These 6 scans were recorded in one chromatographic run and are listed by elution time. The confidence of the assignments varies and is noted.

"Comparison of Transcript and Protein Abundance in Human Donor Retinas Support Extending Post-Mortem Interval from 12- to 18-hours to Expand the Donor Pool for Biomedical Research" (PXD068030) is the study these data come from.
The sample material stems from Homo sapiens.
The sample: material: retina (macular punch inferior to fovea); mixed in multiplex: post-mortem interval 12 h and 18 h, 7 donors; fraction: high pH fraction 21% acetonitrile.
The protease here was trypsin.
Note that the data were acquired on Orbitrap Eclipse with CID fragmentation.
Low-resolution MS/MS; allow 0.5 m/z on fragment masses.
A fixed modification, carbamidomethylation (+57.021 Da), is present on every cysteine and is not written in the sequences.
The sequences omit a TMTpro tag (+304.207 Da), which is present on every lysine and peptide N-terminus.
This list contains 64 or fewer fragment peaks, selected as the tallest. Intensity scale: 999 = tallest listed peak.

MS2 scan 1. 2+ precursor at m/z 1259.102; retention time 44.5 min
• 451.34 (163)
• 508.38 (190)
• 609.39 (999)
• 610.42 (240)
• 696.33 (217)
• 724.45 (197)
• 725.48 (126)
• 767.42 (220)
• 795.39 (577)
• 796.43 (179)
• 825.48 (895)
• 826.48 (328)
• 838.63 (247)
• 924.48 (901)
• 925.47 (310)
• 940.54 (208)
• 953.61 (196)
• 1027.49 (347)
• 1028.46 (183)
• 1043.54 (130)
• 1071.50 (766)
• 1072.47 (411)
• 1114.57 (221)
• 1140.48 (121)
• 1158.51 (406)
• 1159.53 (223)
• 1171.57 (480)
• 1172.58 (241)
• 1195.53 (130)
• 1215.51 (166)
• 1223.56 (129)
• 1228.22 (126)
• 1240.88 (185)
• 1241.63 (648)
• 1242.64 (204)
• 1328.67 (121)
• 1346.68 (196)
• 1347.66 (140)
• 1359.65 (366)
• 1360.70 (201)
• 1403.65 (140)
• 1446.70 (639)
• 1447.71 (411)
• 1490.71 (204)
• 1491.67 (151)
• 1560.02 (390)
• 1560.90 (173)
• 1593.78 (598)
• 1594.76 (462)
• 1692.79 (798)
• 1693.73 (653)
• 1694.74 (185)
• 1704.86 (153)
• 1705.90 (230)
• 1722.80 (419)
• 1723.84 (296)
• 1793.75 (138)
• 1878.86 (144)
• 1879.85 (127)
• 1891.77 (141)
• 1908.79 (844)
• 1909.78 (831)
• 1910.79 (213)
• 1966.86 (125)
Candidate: SCSGVEFSTSGSSN(+0.98)TDTGK
Probability: 99%
Backbone bonds with an ion: 15 of 18
Neutral mass: 2516.189 Da
Residues the ladder does not order: S1-S3, T9-S10
Peak assignments:
ion	m/z
y1	451.34
y2	508.38
y3	609.39
y4	724.45
y5	825.48
y6	940.54
y7	1027.49
y8	1114.57
y9	1171.57
y11	1359.65
y12	1446.70
y13	1593.78
y14	1722.80
y16	1878.86
b4	696.33
b5	795.39
b6	924.48
b7	1071.50
b8	1158.51
b10	1346.68
b11	1403.65
b12	1490.71
b14	1692.79
b15	1793.75
b16	1908.79
y14-H2O	1704.86
b8-H2O	1140.48
b10-H2O	1328.67
b16-NH3	1891.77
a5	767.42
a7	1043.54
b9-H2O or y10-NH3	1241.63
y3 iso1	610.42
b5 iso1	796.43
y5 iso1	826.48
b6 iso1	925.47
y7 iso1	1028.46
b7 iso1	1072.47
b8 iso1	1159.53
y9 iso1	1172.58
b10 iso1	1347.66
y11 iso1	1360.70
y12 iso1	1447.71
b12 iso1	1491.67
y13 iso1	1594.76
b14 iso1	1693.73
y14 iso1	1723.84
y16 iso1	1879.85
b16 iso1	1909.78

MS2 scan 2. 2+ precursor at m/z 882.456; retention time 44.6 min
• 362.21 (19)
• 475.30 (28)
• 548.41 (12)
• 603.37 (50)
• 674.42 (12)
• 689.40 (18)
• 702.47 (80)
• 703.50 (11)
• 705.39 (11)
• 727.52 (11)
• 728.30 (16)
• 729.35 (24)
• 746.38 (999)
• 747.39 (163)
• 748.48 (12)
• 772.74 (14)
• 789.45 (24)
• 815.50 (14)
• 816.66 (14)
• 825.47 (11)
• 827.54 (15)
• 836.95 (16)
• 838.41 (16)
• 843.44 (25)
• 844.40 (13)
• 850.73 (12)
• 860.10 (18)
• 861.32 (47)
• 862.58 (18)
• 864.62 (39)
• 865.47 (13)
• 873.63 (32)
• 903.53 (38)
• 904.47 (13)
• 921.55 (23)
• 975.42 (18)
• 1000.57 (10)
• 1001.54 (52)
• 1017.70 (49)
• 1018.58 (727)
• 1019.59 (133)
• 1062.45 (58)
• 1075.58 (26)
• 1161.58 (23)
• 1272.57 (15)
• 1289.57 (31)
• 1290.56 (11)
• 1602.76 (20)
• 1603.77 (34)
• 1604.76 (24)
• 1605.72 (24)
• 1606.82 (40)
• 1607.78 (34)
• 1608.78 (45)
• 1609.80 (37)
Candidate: GIQVSNN(+0.98)GPCLGSR
Probability: 99%
Backbone bonds with an ion: 7 of 13
Neutral mass: 1762.897 Da
Residues the ladder does not order: G1-I2, P9-R14
Peak assignments:
ion	m/z
y7	746.38
y8	861.32
y10	1062.45
y11	1161.58
y12	1289.57
b2	475.30
b3	603.37
b4	702.47
b5	789.45
b6	903.53
b7	1018.58
b8	1075.58
y7-NH3	729.35
y8-H2O	843.44
b7-H2O	1000.57
b7-NH3	1001.54
p-H2O 2+	873.63
b4 iso1	703.50
y7 iso1	747.39
b6 iso1	904.47
b7 iso1	1019.59
y12 iso1	1290.56

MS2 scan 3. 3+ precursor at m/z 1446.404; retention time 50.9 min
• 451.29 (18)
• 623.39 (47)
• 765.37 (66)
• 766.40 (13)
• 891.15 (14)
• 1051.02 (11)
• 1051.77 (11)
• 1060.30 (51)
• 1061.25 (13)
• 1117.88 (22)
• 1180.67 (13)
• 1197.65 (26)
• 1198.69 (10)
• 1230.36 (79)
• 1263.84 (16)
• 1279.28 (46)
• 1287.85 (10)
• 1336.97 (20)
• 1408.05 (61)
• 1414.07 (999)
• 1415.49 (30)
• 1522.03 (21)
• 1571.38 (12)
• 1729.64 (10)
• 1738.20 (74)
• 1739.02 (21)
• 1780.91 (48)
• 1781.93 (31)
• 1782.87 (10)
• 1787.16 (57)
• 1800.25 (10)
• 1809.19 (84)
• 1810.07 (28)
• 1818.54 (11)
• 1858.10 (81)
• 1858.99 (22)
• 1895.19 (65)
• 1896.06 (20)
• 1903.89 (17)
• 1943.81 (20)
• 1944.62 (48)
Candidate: ESEDKPEIEDVGS(+79.97)DEEEEKKDGDK
Probability: 80%
Neutral mass: 4336.190 Da
Peak assignments:
ion	m/z
y1	451.29
y3	623.39
y10 2+	1060.30
y11 2+	1117.88
y14 2+	1279.28
y20 2+	1787.16
b4	765.37
b5	1197.65
b10	1780.91
b21 2+	1858.10
y19-H3PO4 2+	1522.03
y20-H3PO4 2+	1738.20
b21-H3PO4 2+	1809.19
b23-H3PO4 2+	1895.19
p-H3PO4 3+	1414.07
b4 iso1	766.40
b5 iso1	1198.69
b10 iso1	1781.93

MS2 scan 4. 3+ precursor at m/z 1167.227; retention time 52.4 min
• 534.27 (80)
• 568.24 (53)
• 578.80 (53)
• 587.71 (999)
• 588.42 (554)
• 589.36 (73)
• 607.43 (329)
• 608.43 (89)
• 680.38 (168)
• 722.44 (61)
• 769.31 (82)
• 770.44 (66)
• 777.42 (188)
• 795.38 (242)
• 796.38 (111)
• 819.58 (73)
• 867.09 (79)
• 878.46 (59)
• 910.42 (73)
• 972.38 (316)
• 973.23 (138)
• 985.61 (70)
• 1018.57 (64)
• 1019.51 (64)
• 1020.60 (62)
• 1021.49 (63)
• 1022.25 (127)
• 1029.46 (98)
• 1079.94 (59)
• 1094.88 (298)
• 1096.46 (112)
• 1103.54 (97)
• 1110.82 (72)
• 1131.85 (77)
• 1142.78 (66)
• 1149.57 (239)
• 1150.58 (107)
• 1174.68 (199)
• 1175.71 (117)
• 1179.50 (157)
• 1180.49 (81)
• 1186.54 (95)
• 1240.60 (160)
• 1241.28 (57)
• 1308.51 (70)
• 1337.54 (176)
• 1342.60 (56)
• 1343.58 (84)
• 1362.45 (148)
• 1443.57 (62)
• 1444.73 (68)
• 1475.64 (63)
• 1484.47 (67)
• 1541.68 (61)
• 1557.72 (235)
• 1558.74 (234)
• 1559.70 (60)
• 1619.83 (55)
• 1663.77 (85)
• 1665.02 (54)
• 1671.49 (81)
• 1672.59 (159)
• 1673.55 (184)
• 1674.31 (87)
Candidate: NDQDTWDYTNPNLSGQGDPGSNPN(+0.98)KR
Probability: 98%
Backbone bonds with an ion: 13 of 25
Neutral mass: 3498.659 Da
Residues the ladder does not order: N1-D2, Q3-D4, W6-D7, P11-D18, P19-G20, S21-N22
Peak assignments:
ion	m/z
y2	607.43
y3	722.44
y4	819.58
y8	1174.68
y8 2+	587.71
y16 2+	972.38
y17 2+	1029.46
y22 2+	1362.45
b2	534.27
b4	777.42
b5	878.46
b7	1179.50
b8	1342.60
b9	1443.57
b10	1557.72
b20 2+	1240.60
b25 2+	1663.77
y2 iso1	608.43
y8 iso1	1175.71
b7 iso1	1180.49
b9 iso1	1444.73
b10 iso1	1558.74

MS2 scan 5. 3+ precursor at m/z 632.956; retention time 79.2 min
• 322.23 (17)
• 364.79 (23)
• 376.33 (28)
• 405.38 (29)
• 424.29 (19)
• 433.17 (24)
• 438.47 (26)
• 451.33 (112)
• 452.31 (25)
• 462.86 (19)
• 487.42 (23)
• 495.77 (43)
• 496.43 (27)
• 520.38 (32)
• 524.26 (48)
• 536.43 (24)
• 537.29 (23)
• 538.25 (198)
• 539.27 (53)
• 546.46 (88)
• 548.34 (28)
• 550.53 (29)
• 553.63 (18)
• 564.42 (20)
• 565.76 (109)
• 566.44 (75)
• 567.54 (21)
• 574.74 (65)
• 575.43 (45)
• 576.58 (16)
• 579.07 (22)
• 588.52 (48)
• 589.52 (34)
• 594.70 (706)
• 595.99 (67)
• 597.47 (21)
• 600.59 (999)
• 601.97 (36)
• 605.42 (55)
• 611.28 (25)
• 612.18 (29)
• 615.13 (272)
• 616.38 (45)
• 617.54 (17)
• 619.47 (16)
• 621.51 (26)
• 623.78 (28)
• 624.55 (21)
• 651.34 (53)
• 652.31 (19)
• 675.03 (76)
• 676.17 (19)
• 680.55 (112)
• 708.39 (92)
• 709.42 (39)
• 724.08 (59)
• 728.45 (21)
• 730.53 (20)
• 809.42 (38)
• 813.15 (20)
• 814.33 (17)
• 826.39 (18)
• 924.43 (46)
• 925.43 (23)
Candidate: APS(+79.97)WFDTGLSEM(+15.99)R
Probability: 95%
Backbone bonds with an ion: 9 of 12
Neutral mass: 1895.846 Da
Residues the ladder does not order: P2-W4, M12-R13
Peak assignments:
ion	m/z
y2	322.23
y3	451.33
y4	538.25
y5	651.34
y6	708.39
y7	809.42
y8	924.43
b1	376.33
b4	826.39
b9 2+	680.55
y3-H2O	433.17
b4-H3PO4	728.45
b6-H3PO4 2+	495.77
b7-H3PO4 2+	546.46
b8-H2O 2+	615.13
p-H3PO4 3+	600.59
y3 iso1	452.31
y4 iso1	539.27
y5 iso1	652.31
y6 iso1	709.42
y8 iso1	925.43

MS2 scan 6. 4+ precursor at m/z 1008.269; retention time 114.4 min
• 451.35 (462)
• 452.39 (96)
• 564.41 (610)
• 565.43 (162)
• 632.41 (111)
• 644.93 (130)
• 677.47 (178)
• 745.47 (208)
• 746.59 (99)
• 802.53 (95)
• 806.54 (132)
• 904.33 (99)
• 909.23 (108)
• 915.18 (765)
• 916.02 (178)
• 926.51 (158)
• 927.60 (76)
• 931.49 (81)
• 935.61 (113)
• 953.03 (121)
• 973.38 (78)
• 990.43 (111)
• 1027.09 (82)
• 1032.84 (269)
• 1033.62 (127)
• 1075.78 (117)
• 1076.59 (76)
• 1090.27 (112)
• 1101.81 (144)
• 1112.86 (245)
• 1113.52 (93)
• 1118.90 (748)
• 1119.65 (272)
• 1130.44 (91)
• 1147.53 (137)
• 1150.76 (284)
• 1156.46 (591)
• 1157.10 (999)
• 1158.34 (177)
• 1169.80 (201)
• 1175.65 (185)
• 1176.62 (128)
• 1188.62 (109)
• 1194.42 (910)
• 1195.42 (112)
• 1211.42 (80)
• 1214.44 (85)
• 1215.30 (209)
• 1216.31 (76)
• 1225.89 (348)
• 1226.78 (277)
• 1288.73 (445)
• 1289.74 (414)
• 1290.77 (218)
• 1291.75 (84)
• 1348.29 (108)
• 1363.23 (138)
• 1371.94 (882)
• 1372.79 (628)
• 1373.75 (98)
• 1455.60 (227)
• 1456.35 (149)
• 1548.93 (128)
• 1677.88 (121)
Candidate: none found
Neutral mass: 4029.047 Da